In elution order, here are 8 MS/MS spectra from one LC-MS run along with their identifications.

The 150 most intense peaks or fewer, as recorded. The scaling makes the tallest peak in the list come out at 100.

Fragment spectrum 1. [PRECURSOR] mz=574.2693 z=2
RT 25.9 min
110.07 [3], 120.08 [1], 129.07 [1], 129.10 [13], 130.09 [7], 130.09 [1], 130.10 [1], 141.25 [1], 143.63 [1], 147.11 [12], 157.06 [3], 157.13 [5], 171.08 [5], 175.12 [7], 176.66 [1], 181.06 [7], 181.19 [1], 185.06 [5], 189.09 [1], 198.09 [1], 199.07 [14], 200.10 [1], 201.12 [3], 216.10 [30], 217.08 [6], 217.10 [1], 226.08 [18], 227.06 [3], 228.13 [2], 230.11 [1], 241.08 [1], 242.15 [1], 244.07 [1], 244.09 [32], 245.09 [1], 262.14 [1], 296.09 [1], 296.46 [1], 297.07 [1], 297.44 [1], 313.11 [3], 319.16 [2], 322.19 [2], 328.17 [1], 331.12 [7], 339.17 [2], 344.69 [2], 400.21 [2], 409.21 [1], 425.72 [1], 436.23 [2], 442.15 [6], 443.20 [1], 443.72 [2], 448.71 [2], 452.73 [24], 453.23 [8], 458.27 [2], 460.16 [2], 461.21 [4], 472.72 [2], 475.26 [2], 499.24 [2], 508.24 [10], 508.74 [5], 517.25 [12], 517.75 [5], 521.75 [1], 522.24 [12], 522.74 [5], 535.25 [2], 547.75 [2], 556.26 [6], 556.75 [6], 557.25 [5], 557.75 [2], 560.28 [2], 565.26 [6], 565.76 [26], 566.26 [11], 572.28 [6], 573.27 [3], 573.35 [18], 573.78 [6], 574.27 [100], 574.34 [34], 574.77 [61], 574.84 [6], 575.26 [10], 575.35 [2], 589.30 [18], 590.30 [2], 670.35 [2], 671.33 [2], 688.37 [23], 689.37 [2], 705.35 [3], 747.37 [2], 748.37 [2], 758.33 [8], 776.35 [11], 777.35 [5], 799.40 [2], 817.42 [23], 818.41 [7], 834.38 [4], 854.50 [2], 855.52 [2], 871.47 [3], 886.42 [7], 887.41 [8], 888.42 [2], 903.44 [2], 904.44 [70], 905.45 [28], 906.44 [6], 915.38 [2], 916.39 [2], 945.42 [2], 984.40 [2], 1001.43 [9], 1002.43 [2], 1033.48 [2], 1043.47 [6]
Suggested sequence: NESEVNRGDK (prob. 99%)
Mods: none | Bond coverage: 9 of 9 | Taxon: Homo sapiens | Order not shown by the fragments: none
What each peak is: y1-H2O = 129.10 | y1-NH3 = 130.09 | y1-H2O iso1 = 130.10 | y1 = 147.11 | int(ES-CO) = 189.09 | int(ES-H2O) = 199.07 | a2 = 216.10 | int(ES) = 217.08 | a2 iso1 = 217.10 | b2-H2O = 226.08 | b2-NH3 = 227.06 | b2 = 244.09 | b2 iso1 = 245.09 | y2 = 262.14 | b3-H2O = 313.11 | y3 = 319.16 | b3 = 331.12 | y6^2+ = 344.69 | y7-H2O^2+ = 400.21 | y7^2+ = 409.21 | b4-H2O = 442.15 | int(NRGD) = 443.20 | y8-H2O^2+ = 443.72 | y8^2+ = 452.73 | y8^2+ iso1 = 453.23 | b4 = 460.16 | y4 = 475.26 | y9-H2O^2+ = 508.24 | y9-H2O^2+ iso1 = 508.74 | y9^2+ = 517.25 | y9^2+ iso1 = 517.75 | p-H2O^2+ = 565.26 | p-NH3^2+ = 565.76 | p-NH3^2+ iso1 = 566.26 | y5-NH3 = 572.28 | p^2+ = 574.27 | p^2+ iso1 = 574.77 | y5 = 589.30 | y6-H2O = 670.35 | y6 = 688.37 | y6 iso1 = 689.37 | y7-H2O = 799.40 | y7 = 817.42 | y8-H2O = 886.42 | y8-NH3 = 887.41 | y8-NH3 iso1 = 888.42 | y8 = 904.44 | y8 iso1 = 905.45 | b9-NH3 = 984.40 | b9 = 1001.43 | b9 iso1 = 1002.43 | y9 = 1033.48

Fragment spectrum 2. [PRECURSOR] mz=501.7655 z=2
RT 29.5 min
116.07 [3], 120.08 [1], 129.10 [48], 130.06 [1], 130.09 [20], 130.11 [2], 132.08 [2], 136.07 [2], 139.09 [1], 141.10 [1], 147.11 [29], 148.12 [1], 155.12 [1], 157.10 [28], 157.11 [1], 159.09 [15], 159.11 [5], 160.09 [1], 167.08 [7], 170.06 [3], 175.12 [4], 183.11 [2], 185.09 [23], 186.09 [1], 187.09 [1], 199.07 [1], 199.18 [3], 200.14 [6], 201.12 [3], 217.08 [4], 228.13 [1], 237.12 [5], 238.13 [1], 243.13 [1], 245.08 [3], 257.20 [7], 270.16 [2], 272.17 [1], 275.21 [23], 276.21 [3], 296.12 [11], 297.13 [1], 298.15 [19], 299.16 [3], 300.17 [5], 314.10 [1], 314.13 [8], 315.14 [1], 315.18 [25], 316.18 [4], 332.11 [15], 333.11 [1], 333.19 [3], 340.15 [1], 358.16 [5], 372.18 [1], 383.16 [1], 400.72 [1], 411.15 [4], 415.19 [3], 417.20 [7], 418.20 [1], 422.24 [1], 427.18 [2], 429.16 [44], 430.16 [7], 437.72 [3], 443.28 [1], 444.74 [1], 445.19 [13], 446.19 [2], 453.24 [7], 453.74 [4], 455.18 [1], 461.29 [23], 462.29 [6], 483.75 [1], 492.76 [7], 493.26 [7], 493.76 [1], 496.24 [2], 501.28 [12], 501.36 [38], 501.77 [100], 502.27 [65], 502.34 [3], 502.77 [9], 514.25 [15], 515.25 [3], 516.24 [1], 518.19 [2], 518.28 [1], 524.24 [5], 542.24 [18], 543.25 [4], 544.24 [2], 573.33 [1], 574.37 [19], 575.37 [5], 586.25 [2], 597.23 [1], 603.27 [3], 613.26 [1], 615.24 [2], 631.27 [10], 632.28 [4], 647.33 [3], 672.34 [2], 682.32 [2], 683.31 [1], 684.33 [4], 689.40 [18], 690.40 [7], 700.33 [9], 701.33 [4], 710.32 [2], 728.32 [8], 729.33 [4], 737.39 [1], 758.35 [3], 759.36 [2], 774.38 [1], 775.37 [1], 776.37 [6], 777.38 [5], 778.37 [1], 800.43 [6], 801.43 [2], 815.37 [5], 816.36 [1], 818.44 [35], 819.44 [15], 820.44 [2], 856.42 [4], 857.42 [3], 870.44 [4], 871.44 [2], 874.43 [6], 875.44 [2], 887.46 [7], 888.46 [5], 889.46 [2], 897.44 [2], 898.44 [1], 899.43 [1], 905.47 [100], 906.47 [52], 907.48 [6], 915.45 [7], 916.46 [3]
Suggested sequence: PSEDIWKK (prob. 99%)
Mods: none | Bond coverage: 7 of 7 | Order not shown by the fragments: none
What each peak is: y1-H2O = 129.10 | y1-NH3 = 130.09 | y1-H2O iso1 = 130.11 | y1 = 147.11 | y1 iso1 = 148.12 | a2 = 157.10 | imm(W) = 159.09 | imm(W) iso1 = 160.09 | b2-H2O = 167.08 | b2 = 185.09 | b2 iso1 = 186.09 | int(SE-H2O) = 199.07 | int(SE) = 217.08 | int(ED) = 245.08 | y2-H2O = 257.20 | int(IW-CO) = 272.17 | y2 = 275.21 | y2 iso1 = 276.21 | b3-H2O = 296.12 | b3-H2O iso1 = 297.13 | int(IW) = 300.17 | int(SED-H2O) = 314.10 | b3 = 314.13 | int(WK) = 315.18 | int(WK) iso1 = 316.18 | int(SED) = 332.11 | int(SED) iso1 = 333.11 | int(EDI-H2O) = 340.15 | int(EDI) = 358.16 | y6-H2O^2+ = 400.72 | b4-H2O = 411.15 | int(DIW) = 415.19 | b4 = 429.16 | b4 iso1 = 430.16 | y3-H2O = 443.28 | int(SEDI) = 445.19 | int(SEDI) iso1 = 446.19 | y7^2+ = 453.24 | y7^2+ iso1 = 453.74 | y3 = 461.29 | y3 iso1 = 462.29 | p-H2O^2+ = 492.76 | p-H2O^2+ iso1 = 493.26 | p-H2O^2+ iso2 = 493.76 | p^2+ = 501.77 | p^2+ iso1 = 502.27 | p^2+ iso2 = 502.77 | a5 = 514.25 | a5 iso1 = 515.25 | b5-H2O = 524.24 | b5 = 542.24 | b5 iso1 = 543.25 | int(EDIW) = 544.24 | y4 = 574.37 | y4 iso1 = 575.37 | y5 = 689.40 | y5 iso1 = 690.40 | a6 = 700.33 | a6 iso1 = 701.33 | b6-H2O = 710.32 | b6 = 728.32 | b6 iso1 = 729.33 | y6-H2O = 800.43 | y6-H2O iso1 = 801.43 | y6 = 818.44 | y6 iso1 = 819.44 | y6 iso2 = 820.44 | b7 = 856.42 | b7 iso1 = 857.42 | y7-H2O = 887.46 | y7-H2O iso1 = 888.46 | y7-H2O iso2 = 889.46 | y7 = 905.47 | y7 iso1 = 906.47 | y7 iso2 = 907.48

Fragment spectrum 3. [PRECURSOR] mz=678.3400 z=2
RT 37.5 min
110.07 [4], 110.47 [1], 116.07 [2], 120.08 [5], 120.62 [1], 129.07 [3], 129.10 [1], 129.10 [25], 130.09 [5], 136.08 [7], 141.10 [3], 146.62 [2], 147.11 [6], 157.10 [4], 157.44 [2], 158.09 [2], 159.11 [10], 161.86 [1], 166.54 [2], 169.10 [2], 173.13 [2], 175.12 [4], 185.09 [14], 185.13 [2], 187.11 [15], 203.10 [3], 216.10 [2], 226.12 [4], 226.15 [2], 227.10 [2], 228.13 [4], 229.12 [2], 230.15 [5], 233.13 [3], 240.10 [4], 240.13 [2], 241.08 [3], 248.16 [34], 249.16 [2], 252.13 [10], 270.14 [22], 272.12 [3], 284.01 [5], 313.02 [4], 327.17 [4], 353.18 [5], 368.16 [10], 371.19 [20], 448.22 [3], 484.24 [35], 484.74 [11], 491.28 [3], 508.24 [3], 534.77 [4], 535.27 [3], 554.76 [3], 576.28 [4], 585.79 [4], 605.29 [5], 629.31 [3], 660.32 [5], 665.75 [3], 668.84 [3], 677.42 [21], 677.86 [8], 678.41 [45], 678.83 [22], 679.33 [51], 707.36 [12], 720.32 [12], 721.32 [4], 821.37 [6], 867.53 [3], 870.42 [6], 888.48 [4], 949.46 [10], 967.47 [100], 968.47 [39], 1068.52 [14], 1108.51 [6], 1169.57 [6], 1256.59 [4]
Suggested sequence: VSTTPYSEKDTK (prob. 99%)
Mods: none | Bond coverage: 9 of 11 | Taxon: Homo sapiens | Order not shown by the fragments: S7-E8, K9-D10
What each peak is: y1-H2O = 129.10 | y1-NH3 = 130.09 | imm(Y) = 136.08 | y1 = 147.11 | a2 = 159.11 | b2-H2O = 169.10 | int(TT-H2O) = 185.09 | b2 = 187.11 | int(TT) = 203.10 | y2-H2O = 230.15 | y2 = 248.16 | b3-H2O = 270.14 | b4-H2O = 371.19 | y8^2+ = 484.24 | y8^2+ iso1 = 484.74 | y4 = 491.28 | int(YSEK) = 508.24 | y9^2+ = 534.77 | y9^2+ iso1 = 535.27 | b10^2+ = 554.76 | y10-H2O^2+ = 576.28 | b11^2+ = 605.29 | y6 = 707.36 | int(PYSEKD) = 720.32 | int(PYSEKD) iso1 = 721.32 | y7 = 870.42 | y8-H2O = 949.46 | y8 = 967.47 | y8 iso1 = 968.47 | y9 = 1068.52 | b10 = 1108.51 | y10 = 1169.57 | y11 = 1256.59

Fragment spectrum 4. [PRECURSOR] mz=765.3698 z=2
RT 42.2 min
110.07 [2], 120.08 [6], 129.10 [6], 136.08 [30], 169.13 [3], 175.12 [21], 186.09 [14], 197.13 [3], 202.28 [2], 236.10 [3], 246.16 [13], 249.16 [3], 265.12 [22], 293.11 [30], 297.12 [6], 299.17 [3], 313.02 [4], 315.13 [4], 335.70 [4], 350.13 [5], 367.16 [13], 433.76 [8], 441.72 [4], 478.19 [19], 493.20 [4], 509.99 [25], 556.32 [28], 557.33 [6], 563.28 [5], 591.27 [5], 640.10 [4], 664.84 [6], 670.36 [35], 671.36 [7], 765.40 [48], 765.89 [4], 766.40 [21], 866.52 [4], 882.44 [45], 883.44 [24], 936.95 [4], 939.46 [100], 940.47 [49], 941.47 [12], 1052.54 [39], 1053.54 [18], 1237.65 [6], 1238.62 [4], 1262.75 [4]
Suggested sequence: YEGQLGPDNPNVAR (prob. 99%)
Mods: none | Bond coverage: 9 of 13 | Taxon: Homo sapiens | Order not shown by the fragments: Y1-E2, P7-D8, P10-V12
What each peak is: imm(Y) = 136.08 | y1 = 175.12 | int(GQ) = 186.09 | y2 = 246.16 | a2 = 265.12 | b2 = 293.11 | int(EGQ-H2O) = 297.12 | int(GQL) = 299.17 | int(EGQ) = 315.13 | b3 = 350.13 | y8^2+ = 441.72 | b4 = 478.19 | y5 = 556.32 | y5 iso1 = 557.33 | y6 = 670.36 | y6 iso1 = 671.36 | y8 = 882.44 | y8 iso1 = 883.44 | y9 = 939.46 | y9 iso1 = 940.47 | y9 iso2 = 941.47 | y10 = 1052.54 | y10 iso1 = 1053.54

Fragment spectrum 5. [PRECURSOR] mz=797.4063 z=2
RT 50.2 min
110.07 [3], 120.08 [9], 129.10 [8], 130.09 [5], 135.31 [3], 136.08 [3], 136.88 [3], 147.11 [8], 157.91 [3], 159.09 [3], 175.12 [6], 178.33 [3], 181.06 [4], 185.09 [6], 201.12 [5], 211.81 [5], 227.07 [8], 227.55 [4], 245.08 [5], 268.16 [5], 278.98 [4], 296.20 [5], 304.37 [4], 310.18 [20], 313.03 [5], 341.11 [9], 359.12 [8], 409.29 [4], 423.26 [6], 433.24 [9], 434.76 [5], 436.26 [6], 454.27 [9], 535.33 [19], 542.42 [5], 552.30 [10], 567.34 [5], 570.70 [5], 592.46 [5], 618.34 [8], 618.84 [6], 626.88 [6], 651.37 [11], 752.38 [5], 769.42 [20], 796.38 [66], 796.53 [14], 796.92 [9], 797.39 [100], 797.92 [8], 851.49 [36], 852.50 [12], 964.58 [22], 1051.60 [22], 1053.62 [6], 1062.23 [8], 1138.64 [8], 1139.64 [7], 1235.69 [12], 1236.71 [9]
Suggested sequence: EDNPSSLSLVEIYK (prob. 99%)
Mods: none | Bond coverage: 11 of 13 | Taxon: Homo sapiens | Order not shown by the fragments: E1-D2, S8-L9
What each peak is: y1-H2O = 129.10 | y1-NH3 = 130.09 | imm(Y) = 136.08 | y1 = 147.11 | int(PS) = 185.09 | int(SL) = 201.12 | b2-H2O = 227.07 | b2 = 245.08 | y2 = 310.18 | b3-H2O = 341.11 | b3 = 359.12 | y3 = 423.26 | y4 = 552.30 | y11^2+ = 618.34 | y11^2+ iso1 = 618.84 | y5 = 651.37 | y7 = 851.49 | y7 iso1 = 852.50 | y8 = 964.58 | y9 = 1051.60 | y10 = 1138.64 | y10 iso1 = 1139.64 | y11 = 1235.69

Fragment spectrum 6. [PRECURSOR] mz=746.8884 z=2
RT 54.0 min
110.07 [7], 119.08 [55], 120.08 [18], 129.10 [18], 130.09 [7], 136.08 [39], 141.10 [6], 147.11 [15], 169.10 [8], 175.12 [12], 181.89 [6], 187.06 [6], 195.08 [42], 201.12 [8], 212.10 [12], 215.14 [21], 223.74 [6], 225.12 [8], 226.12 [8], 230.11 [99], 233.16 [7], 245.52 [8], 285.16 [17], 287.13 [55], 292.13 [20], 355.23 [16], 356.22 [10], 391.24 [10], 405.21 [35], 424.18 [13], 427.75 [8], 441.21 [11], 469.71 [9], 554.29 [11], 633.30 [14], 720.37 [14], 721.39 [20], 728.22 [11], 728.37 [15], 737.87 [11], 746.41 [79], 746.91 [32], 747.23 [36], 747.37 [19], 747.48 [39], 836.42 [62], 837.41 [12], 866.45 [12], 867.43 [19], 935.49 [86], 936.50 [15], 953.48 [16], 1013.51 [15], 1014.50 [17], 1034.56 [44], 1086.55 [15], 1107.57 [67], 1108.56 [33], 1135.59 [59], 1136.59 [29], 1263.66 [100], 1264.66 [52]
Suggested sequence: TQGATVVDQTTLMK (prob. 99%)
Mods: none | Bond coverage: 9 of 13 | Taxon: Homo sapiens | Order not shown by the fragments: T1-Q2, Q9-T11, L12-M13
What each peak is: y1-H2O = 129.10 | y1-NH3 = 130.09 | y1 = 147.11 | int(TV) = 201.12 | b2-H2O = 212.10 | int(TL) = 215.14 | b2 = 230.11 | b3 = 287.13 | y3 = 391.24 | b5-H2O = 441.21 | y6 = 721.39 | p-H2O^2+ = 737.87 | y7 = 836.42 | y8 = 935.49 | y8 iso1 = 936.50 | y9 = 1034.56 | y10 = 1135.59 | y10 iso1 = 1136.59 | y12 = 1263.66 | y12 iso1 = 1264.66

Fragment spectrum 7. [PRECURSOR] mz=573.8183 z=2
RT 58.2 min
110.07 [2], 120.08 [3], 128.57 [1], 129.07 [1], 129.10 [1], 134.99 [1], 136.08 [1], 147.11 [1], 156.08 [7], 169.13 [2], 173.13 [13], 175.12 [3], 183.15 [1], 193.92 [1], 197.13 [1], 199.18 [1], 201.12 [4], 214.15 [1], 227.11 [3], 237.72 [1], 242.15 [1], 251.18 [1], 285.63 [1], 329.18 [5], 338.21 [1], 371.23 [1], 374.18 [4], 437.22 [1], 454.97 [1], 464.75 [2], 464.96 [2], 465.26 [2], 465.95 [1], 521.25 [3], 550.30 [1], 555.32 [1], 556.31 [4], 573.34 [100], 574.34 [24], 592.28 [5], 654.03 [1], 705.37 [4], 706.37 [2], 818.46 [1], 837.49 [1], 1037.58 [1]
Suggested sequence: TVQIIAFFAH (prob. 99%)
Mods: none | Bond coverage: 8 of 9 | Taxon: Homo sapiens | Order not shown by the fragments: T1-V2
What each peak is: imm(H) = 110.07 | imm(F) = 120.08 | y1 = 156.08 | a2 = 173.13 | b2 = 201.12 | int(QI-CO) = 214.15 | y2 = 227.11 | int(QI) = 242.15 | b3 = 329.18 | y3 = 374.18 | int(AFFA) = 437.22 | y4 = 521.25 | y5 = 592.28 | y6 = 705.37

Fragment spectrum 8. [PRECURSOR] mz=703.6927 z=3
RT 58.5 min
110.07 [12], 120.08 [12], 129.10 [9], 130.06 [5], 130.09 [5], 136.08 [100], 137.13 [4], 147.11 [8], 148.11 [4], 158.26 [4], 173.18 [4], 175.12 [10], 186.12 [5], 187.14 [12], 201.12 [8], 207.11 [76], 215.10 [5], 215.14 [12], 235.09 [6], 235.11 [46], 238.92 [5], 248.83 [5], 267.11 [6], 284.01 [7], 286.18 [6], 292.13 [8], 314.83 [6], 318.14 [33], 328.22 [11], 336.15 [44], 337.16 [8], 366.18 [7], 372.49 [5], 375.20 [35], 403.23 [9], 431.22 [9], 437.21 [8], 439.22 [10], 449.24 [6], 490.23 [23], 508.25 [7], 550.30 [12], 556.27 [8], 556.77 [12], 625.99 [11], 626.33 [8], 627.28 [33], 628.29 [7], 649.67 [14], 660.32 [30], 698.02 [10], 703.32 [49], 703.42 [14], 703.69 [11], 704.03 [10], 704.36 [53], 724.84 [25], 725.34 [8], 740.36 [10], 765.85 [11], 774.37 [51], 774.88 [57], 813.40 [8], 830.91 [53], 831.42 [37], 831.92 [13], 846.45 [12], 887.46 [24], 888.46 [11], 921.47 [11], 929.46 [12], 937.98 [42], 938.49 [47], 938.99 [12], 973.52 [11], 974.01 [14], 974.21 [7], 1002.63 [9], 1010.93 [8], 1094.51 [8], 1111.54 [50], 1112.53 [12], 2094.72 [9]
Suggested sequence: YATLLVEHAPHHIHDNNK (prob. 99%)
Mods: none | Bond coverage: 13 of 17 | Taxon: Homo sapiens | Order not shown by the fragments: Y1-A2, H8-A9, P10-H11
What each peak is: imm(H) = 110.07 | y1-H2O = 129.10 | y1-NH3 = 130.09 | imm(Y) = 136.08 | y1 = 147.11 | int(TL-CO) = 187.14 | a2 = 207.11 | int(TL) = 215.14 | b2 = 235.11 | int(EH) = 267.11 | int(ATL) = 286.18 | b3-H2O = 318.14 | int(TLL) = 328.22 | b3 = 336.15 | b3 iso1 = 337.16 | int(VEH) = 366.18 | y3 = 375.20 | b4-H2O = 431.22 | int(VEHA) = 437.21 | y7^2+ = 439.22 | b4 = 449.24 | y4 = 490.23 | y9^2+ = 556.27 | y5 = 627.28 | y5 iso1 = 628.29 | y11^2+ = 660.32 | p-NH3^3+ = 698.02 | p^3+ = 703.69 | y12^2+ = 724.84 | y12^2+ iso1 = 725.34 | y6 = 740.36 | y13^2+ = 774.37 | y13^2+ iso1 = 774.88 | y14^2+ = 830.91 | y14^2+ iso1 = 831.42 | y14^2+ iso2 = 831.92 | y15^2+ = 887.46 | y16-NH3^2+ = 929.46 | y16^2+ = 937.98 | y16^2+ iso1 = 938.49 | y16^2+ iso2 = 938.99 | y9-NH3 = 1094.51 | y9 = 1111.54

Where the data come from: The biological source of the sample is Homo sapiens. Peptide fragmentation: HCD.